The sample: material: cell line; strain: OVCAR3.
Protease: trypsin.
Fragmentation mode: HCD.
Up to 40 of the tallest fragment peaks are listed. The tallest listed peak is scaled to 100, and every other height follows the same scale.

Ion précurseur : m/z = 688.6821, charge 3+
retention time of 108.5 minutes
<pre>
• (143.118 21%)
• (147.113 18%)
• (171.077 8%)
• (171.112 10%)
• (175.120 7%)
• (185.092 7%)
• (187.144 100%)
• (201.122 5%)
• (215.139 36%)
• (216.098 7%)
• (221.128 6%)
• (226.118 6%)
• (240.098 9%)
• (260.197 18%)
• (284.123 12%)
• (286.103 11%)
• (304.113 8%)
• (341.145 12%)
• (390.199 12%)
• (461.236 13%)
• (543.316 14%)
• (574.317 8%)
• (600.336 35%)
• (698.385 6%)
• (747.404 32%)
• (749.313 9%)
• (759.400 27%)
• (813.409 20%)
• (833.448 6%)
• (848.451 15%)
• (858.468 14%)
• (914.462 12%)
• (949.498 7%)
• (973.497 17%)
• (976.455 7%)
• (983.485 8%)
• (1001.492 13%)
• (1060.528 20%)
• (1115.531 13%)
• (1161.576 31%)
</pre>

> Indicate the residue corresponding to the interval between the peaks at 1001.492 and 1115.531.
A residue mass of 114.043, that of asparagine (N), matches the observed gap of 114.039.

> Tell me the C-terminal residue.
Lysine (K)

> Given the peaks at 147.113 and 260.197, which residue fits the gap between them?
Gap: 113.084 | Match: leucine or isoleucine (L/I) | Residue mass: 113.084

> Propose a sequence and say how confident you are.
AVLREEDTSNTTFGPADLK 0.99

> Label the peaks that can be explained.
{"143.118": "a2", "147.113": "y1", "171.112": "b2", "226.118": "internal GPA", "260.197": "y2", "284.123": "internal PAD", "286.103": "internal DTS-H2O", "304.113": "internal DTS", "341.145": "internal GPAD", "543.316": "y5", "600.336": "y6", "698.385": "b6", "747.404": "y7", "813.409": "b7", "848.451": "y8", "914.462": "b8", "949.498": "y9", "973.497": "a9", "983.485": "b9-H2O", "1001.492": "b9", "1115.531": "b10"}

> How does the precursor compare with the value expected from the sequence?
The error is +3.6 ppm relative to the theoretical m/z of 688.6796.